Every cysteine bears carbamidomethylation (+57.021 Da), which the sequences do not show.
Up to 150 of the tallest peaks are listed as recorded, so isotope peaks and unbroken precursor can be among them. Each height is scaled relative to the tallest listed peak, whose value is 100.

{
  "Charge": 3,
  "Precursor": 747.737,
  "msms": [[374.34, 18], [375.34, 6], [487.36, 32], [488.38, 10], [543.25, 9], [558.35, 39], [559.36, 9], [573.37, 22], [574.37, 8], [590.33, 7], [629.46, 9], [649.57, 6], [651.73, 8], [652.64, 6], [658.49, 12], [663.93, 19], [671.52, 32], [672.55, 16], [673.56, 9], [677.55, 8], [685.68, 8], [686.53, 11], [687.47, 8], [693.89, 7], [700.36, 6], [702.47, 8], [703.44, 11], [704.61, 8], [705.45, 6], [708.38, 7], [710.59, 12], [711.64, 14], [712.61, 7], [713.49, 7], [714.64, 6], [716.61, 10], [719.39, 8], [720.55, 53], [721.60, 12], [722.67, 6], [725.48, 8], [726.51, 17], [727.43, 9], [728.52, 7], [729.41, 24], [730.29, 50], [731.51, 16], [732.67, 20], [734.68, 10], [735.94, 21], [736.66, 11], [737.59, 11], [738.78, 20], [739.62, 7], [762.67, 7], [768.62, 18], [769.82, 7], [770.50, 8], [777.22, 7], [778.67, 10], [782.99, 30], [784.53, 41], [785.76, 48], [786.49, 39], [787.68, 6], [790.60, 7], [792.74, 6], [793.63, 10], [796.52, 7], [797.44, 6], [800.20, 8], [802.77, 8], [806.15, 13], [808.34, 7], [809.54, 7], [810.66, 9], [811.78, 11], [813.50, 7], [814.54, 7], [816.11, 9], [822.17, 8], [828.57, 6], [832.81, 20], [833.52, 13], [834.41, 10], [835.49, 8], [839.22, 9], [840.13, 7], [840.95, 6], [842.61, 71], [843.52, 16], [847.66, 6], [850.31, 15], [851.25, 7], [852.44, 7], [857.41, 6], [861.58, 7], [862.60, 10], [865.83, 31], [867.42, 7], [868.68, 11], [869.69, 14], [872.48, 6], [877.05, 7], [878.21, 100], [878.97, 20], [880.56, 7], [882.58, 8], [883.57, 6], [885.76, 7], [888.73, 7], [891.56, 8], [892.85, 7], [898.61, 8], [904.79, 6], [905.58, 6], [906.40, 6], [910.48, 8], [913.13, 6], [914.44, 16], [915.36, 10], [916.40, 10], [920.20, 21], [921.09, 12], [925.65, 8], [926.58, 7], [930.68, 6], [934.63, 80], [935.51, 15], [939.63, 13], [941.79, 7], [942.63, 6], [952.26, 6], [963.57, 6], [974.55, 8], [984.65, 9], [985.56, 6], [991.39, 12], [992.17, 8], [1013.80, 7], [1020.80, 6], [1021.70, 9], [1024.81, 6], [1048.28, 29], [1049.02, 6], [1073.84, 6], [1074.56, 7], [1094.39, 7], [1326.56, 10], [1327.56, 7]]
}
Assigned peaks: 374.34 = y3, 487.36 = y4, 558.35 = y5, 671.52 = y6, 784.53 = y7, 984.65 = y9, 963.57 = y16^2+, 543.25 = b5, 629.46 = b10^2+, 729.41 = b12^2+, 785.76 = b13^2+, 842.61 = b14^2+, 878.21 = b15^2+, 934.63 = b16^2+, 1048.28 = b18^2+, 1326.56 = b11-H2O, 663.93 = b11-H2O^2+, 720.55 = b12-H2O^2+, 850.31 = b7 or y14^2+, 375.34 = y3 isotope, 488.38 = y4 isotope, 559.36 = y5 isotope, 672.55 = y6 isotope, 985.56 = y9 isotope
Proposed peptide: TVDVQCFPFYSILLALNIK, probability 90%
Calculated monoisotopic mass: 2240.1915 Da
Share of listed intensity explained: 35%
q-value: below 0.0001
Precursor neutral mass: 2240.189 Da
Order taken from the database: T1-D3, V4-Q5, C6-Y10, S11-I12, N17-I18

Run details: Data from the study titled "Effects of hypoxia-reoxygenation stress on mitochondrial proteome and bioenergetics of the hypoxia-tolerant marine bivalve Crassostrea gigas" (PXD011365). Sample from Magallana gigas. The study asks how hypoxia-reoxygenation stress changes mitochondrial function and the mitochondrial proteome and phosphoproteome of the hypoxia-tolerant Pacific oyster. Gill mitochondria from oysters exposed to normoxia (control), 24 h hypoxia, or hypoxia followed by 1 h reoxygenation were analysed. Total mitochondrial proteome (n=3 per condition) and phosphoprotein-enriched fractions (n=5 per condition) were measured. Sample details: material: gill mitochondria; extract: phosphoprotein-enriched mitochondrial proteins. Cleaved with trypsin. Fragments were measured at unit resolution, so match them within 0.5 m/z.